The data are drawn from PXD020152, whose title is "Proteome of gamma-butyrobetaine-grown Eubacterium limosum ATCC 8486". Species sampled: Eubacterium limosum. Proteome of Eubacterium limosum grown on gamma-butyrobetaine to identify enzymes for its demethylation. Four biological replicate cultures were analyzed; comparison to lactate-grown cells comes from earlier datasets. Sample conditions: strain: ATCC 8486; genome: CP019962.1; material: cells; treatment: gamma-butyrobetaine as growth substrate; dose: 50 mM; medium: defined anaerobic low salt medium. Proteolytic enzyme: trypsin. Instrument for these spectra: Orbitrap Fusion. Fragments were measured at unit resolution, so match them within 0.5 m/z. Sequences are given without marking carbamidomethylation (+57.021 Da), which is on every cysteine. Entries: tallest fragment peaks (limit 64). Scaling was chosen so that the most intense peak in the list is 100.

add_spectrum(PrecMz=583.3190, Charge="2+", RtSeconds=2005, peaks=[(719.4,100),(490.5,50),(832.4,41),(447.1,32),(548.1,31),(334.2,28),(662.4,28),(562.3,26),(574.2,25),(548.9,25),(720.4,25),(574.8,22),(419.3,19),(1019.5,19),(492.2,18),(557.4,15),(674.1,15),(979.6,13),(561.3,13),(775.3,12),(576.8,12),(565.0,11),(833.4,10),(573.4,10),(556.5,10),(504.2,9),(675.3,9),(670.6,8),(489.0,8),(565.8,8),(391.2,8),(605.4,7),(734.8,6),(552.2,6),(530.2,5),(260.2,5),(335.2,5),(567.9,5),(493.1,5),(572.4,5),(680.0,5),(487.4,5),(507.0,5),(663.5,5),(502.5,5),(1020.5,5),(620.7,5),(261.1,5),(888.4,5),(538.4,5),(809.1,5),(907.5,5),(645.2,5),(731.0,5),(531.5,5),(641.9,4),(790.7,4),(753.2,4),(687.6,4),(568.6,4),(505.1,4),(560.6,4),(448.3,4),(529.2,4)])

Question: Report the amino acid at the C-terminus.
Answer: K = lysine.

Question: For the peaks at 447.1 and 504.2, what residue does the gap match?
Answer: Taking the difference yields 57.1, in agreement with glycine (G), residue mass 57.0.

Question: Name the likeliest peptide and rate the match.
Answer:
1) GEFIGGLTMLK (confidence 99%)

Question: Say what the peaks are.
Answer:
  260.2 y(2)
  334.2 b(3)
  391.2 y(3)
  419.3 a(4)
  447.1 b(4)
  448.3 b(4) isotope
  490.5 y(9)++
  492.2 y(4)
  493.1 y(4) isotope
  504.2 b(5)
  561.3 b(6)
  574.2 p-H2O++
  605.4 y(5)
  662.4 y(6)
  663.5 y(6) isotope
  719.4 y(7)
  720.4 y(7) isotope
  775.3 b(8)
  832.4 y(8)
  833.4 y(8) isotope
  888.4 b(9)-H2O
  979.6 y(9)
  1019.5 b(10)
  1020.5 b(10) isotope

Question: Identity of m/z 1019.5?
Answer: The peak at m/z 1019.5 comes from b(10), that is, the first 10 residues (GEFIGGLTML), charge 1+.

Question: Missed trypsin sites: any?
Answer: Missed sites: 0.

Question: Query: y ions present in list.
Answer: y2, y3, y4, y5, y6, y7, y8 and y9.